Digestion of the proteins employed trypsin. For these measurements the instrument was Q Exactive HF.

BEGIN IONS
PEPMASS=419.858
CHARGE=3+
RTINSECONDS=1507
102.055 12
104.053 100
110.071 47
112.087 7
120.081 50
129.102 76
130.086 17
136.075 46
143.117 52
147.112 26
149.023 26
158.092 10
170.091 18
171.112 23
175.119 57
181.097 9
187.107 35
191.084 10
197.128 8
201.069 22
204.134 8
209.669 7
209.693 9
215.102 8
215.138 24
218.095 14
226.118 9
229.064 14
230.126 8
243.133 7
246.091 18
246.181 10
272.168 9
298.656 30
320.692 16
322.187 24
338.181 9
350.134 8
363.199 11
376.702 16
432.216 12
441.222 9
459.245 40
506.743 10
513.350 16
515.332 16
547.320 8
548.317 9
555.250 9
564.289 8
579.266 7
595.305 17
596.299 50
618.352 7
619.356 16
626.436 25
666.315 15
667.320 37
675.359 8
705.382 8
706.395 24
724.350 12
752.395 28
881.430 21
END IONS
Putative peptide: MNMEGVHHFR [99%]
Modified residues: none
Elemental formula: C53H80N18O14S2
Calculated mass: 1256.5543 Da
Fragment ions: {"y1": 175.119, "y2": 322.187, "y3": 459.245, "y3^2": 230.126, "y4": 596.299, "y4^2": 298.656, "y6": 752.395, "y6^2": 376.702, "y7": 881.430, "y7^2": 441.222, "y8^2": 506.743, "b2": 246.091, "y1-17": 158.092, "y7-18^2": 432.216, "y9-17^2": 555.250, "b2-17": 229.064, "a2": 218.095, "Imm-E": 102.055, "Imm-M": 104.053, "Imm-H": 110.071, "Imm-R-17": 112.087, "Imm-F": 120.081}